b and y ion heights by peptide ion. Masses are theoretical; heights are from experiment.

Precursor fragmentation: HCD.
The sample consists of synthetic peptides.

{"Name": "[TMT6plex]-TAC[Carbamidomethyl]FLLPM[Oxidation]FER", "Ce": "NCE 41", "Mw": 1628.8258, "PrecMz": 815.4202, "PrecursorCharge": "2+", "mzs": [175.119, 304.162, 331.218, 402.255, 451.230, 562.286, 650.315, 695.318, 709.354, 808.402, 822.438, 935.522], "intensities": [729, 90, 390, 300, 170, 669, 10, 10, 999, 20, 929, 410], "ann": ["y1", "y2", "b1", "b2", "y3", "b3", "y10++", "y5", "b4", "y6", "b5", "b6"]}

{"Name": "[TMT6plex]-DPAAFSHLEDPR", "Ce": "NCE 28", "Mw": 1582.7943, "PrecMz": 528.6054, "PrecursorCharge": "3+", "mzs": [175.119, 272.172, 345.197, 478.245, 513.287, 534.787, 584.324, 599.309, 629.325, 656.822, 731.393, 818.425], "intensities": [50, 999, 50, 140, 10, 80, 40, 60, 20, 799, 30, 50], "ann": ["y1", "y2", "b1", "b7++", "b3", "b8++", "b4", "b9++", "y5", "b10++", "b5", "b6"]}

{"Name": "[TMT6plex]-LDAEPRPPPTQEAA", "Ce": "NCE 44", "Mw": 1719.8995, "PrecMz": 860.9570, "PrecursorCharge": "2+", "mzs": [161.092, 290.135, 343.254, 418.193, 458.281, 504.787, 529.318, 616.294, 658.361, 713.346, 716.393, 755.414, 780.915, 810.399, 911.515, 966.500, 1063.553, 1192.596, 1263.633, 1378.660], "intensities": [40, 20, 270, 20, 999, 10, 410, 100, 859, 619, 20, 70, 20, 529, 30, 10, 480, 50, 200, 60], "ann": ["y2", "y3", "b1", "y4", "b2", "b7++", "b3", "y6", "b4", "y7", "b11++", "b5", "b12++", "y8", "b6", "y9", "y10", "y11", "y12", "y13"]}

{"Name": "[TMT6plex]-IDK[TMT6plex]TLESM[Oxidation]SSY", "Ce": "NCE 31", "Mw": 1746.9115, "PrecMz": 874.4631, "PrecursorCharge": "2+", "mzs": [182.081, 269.113, 343.254, 356.145, 458.281, 503.181, 515.339, 579.860, 590.213, 623.376, 696.894, 740.410, 783.926, 815.539, 916.587, 1029.671, 1158.714, 1245.745, 1290.645, 1405.672], "intensities": [90, 80, 220, 30, 509, 30, 260, 999, 30, 749, 310, 350, 350, 90, 120, 140, 310, 100, 150, 90], "ann": ["y1", "y2", "b1", "y3", "b2", "y4", "b5++", "b6++", "y5", "b7++", "b8++", "b9++", "b10++", "b3", "b4", "b5", "b6", "b7", "y9", "y10"]}

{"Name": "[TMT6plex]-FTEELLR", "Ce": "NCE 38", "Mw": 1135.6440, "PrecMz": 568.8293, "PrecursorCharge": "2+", "mzs": [175.119, 288.203, 377.239, 401.287, 478.286, 530.330, 607.329, 659.372, 736.371, 760.420, 849.456, 962.540], "intensities": [999, 60, 160, 270, 100, 210, 290, 50, 849, 170, 500, 160], "ann": ["y1", "y2", "b1", "y3", "b2", "y4", "b3", "y5", "b4", "y6", "b5", "b6"]}

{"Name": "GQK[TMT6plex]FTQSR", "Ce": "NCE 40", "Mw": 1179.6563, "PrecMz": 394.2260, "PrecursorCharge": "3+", "mzs": [175.119, 186.087, 262.151, 272.176, 390.210, 491.257, 498.295, 543.345, 638.326], "intensities": [999, 210, 230, 40, 260, 380, 100, 120, 200], "ann": ["y1", "b2", "y2", "b3++", "y3", "y4", "y6++", "b3", "y5"]}

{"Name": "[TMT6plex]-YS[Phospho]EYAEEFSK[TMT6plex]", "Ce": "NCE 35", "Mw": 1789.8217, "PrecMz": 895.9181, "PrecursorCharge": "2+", "mzs": [376.276, 393.234, 463.308, 560.232, 610.376, 689.274, 739.419, 852.338, 868.461, 923.375, 939.498, 1102.562, 1231.604], "intensities": [939, 999, 579, 130, 659, 100, 559, 160, 509, 120, 490, 480, 380], "ann": ["y1", "b1", "y2", "b2", "y3", "b3", "y4", "b4", "y5", "b5", "y6", "y7", "y8"]}

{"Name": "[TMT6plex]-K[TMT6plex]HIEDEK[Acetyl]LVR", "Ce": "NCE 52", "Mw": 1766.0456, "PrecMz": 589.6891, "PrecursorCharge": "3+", "mzs": [175.119, 274.187, 294.218, 362.747, 387.271, 419.289, 483.810, 541.324, 557.377, 587.428, 605.845, 686.420, 724.487, 801.446, 930.489, 1043.573, 1081.641, 1180.632], "intensities": [999, 130, 220, 370, 100, 100, 100, 370, 170, 170, 40, 270, 40, 70, 60, 40, 20, 20], "ann": ["y1", "y2", "b1++", "b2++", "y3", "b3++", "b4++", "b5++", "y4", "b1", "b6++", "y5", "b2", "y6", "y7", "y8", "b5", "y9"]}